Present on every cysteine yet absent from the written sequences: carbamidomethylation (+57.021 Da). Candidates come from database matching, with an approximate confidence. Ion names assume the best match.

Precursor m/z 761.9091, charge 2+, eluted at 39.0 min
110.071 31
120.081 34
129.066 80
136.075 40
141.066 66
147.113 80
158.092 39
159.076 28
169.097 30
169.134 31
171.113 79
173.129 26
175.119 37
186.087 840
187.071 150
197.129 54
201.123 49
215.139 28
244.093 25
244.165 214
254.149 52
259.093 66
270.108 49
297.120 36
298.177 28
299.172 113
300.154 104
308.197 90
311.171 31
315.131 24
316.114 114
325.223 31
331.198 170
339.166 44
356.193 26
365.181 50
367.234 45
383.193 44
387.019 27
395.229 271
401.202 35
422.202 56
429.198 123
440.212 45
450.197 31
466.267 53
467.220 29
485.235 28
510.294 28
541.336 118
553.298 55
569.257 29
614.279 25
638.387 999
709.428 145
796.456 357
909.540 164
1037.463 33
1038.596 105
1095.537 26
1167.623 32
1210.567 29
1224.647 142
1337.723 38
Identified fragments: y1 +K = 147.11, y2 +P = 244.17, y3 +S = 331.20, y5 +PL = 541.34, y6 +P = 638.39, y7 +A = 709.43, y8 +S = 796.46, y9 +I = 909.54, y11 +EE = 1167.62, y12 +G = 1224.65, y13 +L = 1337.72, b2 +GQ = 186.09, b3 +L = 299.17, b4 +G = 356.19, b5 +E = 485.24, b6 +E = 614.28, b4-NH3 = 339.17, a2 = 158.09, internal SA-H2O = 141.07, internal SA = 159.08, internal AP = 169.10, internal LG = 171.11, internal IS-CO = 173.13, internal GE = 187.07, internal IS = 201.12, internal EE = 259.09, internal PLS = 298.18, internal LGE = 300.15, internal PPL = 308.20, internal GEE = 316.11, internal PPLS = 395.23, internal EISA = 401.20, internal LGEE = 429.20
Top hit: GQLGEEISAPPLSPK (99%)
Elemental formula: C67H111N17O23 | Calculated monoisotopic mass: 1521.8039 Da | Precursor error: -0.1 ppm | Backbone bonds with an ion: 12 of 14 | Residues whose order the peaks leave open: G1-Q2, P11-L12

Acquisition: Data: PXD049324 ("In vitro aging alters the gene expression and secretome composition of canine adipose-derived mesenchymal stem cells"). Sample from Canis lupus familiaris. Experimental condition: strain: adipose-derived mesenchymal stem cells; material: secretome (conditioned culture medium); health: healthy donor; medium: serum-free DMEM low glucose, 48 h; extract: TCA/deoxycholate protein precipitation, trypsin digest. Enzyme: trypsin. The instrument used was Q Exactive Plus.